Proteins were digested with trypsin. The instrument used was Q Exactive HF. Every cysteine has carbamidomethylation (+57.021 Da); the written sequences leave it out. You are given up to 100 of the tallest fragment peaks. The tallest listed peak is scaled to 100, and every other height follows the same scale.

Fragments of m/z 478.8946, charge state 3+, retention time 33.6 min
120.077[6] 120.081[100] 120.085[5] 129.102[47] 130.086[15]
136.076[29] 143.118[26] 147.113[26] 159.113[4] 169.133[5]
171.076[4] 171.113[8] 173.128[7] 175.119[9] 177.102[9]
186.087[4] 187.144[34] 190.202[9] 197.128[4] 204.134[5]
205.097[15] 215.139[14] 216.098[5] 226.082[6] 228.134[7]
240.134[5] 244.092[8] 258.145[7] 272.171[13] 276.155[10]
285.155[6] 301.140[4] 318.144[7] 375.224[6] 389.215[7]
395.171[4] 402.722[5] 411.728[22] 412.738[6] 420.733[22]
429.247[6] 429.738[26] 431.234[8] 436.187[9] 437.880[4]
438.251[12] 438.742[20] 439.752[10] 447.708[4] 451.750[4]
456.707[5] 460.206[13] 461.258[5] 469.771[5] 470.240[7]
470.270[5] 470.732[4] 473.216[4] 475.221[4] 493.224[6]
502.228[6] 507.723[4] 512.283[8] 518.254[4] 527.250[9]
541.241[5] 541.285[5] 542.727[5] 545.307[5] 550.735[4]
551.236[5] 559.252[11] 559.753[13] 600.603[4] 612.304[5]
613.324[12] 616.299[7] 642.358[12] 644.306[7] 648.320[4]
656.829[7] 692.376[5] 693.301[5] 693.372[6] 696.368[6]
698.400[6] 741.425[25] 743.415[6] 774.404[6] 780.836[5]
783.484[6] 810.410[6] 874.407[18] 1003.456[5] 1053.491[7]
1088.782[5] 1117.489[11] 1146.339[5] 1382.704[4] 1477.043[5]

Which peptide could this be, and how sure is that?
FGINENM(+15.99)THVEK
Assignment confidence: confident, 99%

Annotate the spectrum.
y1 +K 147.113, y2 +E 276.155, y3 +V 375.224, y4 +H 512.283, y5 +T 613.324, y7 +NM(+15.99) 874.407, y8 +E 1003.456, y8^2 502.228, y9 +N 1117.489, y9^2 559.252, y11^2 +GI 644.306, b2 +FG 205.097, y1-H2O 129.102, y1-NH3 130.086, y2-H2O 258.145, y6-CH4SO 696.368, y7-CH4SO 810.410, y8-H2O^2 493.224, y9-CH4SO 1053.491, y9-CH4SO^2 527.250, y9-NH3^2 550.735, y11-CH4SO^2 612.304, a2 177.102, precursor-NH3^3 473.216, internal GIN 285.155, imm F 120.081, y9-NH3^2 13C 551.236, y9^2 13C 559.753